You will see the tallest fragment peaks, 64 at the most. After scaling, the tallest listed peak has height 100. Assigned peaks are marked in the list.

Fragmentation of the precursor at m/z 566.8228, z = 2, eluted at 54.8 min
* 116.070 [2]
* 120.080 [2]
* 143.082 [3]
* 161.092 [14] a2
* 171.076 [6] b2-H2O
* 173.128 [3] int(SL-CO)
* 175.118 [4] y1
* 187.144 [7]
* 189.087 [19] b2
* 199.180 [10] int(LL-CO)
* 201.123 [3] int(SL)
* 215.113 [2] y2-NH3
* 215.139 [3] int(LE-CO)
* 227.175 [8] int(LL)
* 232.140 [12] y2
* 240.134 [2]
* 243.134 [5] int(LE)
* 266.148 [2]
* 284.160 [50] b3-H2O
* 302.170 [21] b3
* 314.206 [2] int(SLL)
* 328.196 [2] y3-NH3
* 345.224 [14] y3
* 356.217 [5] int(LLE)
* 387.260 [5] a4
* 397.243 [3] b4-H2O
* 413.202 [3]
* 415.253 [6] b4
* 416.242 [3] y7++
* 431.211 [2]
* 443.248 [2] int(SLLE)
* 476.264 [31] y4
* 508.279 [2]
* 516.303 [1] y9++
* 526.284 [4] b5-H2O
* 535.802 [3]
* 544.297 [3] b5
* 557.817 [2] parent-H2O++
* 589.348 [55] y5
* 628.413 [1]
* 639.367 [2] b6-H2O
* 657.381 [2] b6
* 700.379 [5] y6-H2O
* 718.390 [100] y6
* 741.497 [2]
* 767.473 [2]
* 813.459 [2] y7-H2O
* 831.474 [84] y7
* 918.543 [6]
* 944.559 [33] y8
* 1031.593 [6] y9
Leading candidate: TSLLELMIGR
Confidence: confident, 99%
PTMs: none; Calculated mass: 1131.6322 Da; Error: -1.0 ppm; Measured neutral mass: 1131.631 Da

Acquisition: Experimental condition: run type: standard; material: synthetic tryptic peptide pool. These are HCD spectra acquired on Orbitrap Fusion ETD. The peptides are synthetic standards.